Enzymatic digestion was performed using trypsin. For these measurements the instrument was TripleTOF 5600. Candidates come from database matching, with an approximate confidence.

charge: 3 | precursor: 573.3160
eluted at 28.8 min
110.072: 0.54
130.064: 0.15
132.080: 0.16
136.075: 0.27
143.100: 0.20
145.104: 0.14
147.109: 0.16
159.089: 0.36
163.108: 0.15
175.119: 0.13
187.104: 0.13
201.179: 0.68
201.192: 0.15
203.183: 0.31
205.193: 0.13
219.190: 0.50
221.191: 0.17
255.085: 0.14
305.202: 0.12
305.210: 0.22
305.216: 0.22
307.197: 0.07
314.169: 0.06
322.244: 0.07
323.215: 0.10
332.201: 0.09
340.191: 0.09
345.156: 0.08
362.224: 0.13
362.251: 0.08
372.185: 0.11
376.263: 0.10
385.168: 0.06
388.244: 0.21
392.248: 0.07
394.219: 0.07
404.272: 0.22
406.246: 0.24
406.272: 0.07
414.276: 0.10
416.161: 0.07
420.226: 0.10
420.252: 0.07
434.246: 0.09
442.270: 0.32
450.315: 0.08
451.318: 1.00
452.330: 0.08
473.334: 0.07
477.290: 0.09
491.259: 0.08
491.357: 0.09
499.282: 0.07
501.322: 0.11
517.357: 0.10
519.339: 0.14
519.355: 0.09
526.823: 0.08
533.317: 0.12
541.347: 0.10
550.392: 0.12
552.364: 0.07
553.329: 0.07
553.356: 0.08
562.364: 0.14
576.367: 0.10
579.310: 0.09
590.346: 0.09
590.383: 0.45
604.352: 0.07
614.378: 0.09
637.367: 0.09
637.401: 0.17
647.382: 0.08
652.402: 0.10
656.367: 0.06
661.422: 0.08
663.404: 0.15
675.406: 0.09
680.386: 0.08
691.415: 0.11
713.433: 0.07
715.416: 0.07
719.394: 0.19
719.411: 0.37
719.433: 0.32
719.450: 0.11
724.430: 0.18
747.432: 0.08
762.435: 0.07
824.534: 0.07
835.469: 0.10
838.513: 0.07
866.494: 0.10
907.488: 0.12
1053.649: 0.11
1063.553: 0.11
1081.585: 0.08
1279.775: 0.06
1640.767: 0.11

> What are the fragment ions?
159.089 = Imm-W, 314.169 = int LAE, 451.318 = y1, 590.383 = b3, 637.401 = y2, 724.430 = y3, 835.469 = y4-NH3, 866.494 = b5, 1081.585 = b7

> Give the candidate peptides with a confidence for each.
[+304.2054]-TLAEFQSWK[+304.2054]
Assignment confidence: secure

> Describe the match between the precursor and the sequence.
Compared with the calculated m/z (573.3293), the error amounts to -23.2 ppm.

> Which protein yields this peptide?
Protein SIEVE ELEMENT OCCLUSION B (Ahy_B09g097958, A0A444XQ91), residues 648 to 656 (shared; other genes: 1).

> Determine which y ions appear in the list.
y1, y2 and y3.